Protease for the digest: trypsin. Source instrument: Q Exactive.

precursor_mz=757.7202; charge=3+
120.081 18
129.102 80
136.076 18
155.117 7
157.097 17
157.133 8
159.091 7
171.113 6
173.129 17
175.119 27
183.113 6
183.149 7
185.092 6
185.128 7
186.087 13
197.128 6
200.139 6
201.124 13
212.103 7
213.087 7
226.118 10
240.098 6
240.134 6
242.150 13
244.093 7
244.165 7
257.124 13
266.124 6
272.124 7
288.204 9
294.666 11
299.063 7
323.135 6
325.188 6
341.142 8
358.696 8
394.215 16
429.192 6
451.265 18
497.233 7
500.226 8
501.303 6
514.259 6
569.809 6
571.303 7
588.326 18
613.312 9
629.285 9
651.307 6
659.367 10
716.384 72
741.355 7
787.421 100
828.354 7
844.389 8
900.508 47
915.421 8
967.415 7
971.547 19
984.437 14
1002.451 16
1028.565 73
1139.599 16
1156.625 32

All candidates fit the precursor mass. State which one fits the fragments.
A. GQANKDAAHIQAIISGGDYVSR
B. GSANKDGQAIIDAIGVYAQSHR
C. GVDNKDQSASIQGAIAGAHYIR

GVDNKDQSASIQGAIAGAHYIR, option C.

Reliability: confident, 99%
Explained peaks:
m/z 787.421: y7
m/z 129.102: a2
m/z 1028.565: y10
m/z 716.384: y6
m/z 900.508: y8
m/z 1156.625: y11
m/z 175.119: y1
m/z 971.547: y9
m/z 588.326: y4
m/z 136.076: immonium Y
m/z 451.265: y3
m/z 157.097: b2
m/z 173.129: int SI-CO
m/z 394.215: y7 2+
m/z 1139.599: y11-NH3
m/z 1002.451: b10
m/z 984.437: b10-H2O
m/z 186.087: int QG
m/z 201.124: int SI
m/z 257.124: int QGA
m/z 242.150: int IQ
m/z 294.666: y4 2+
m/z 659.367: y5
m/z 288.204: y2
m/z 629.285: b6
m/z 358.696: y6 2+
m/z 915.421: b9
m/z 157.133: int AI-CO
m/z 844.389: b8
m/z 272.124: b3
m/z 185.128: int AI
m/z 497.233: b5-NH3
m/z 244.093: int DQ
m/z 571.303: y4-NH3
m/z 429.192: int GAHY
m/z 183.113: int SI-H2O
m/z 266.124: int GAH
m/z 514.259: b5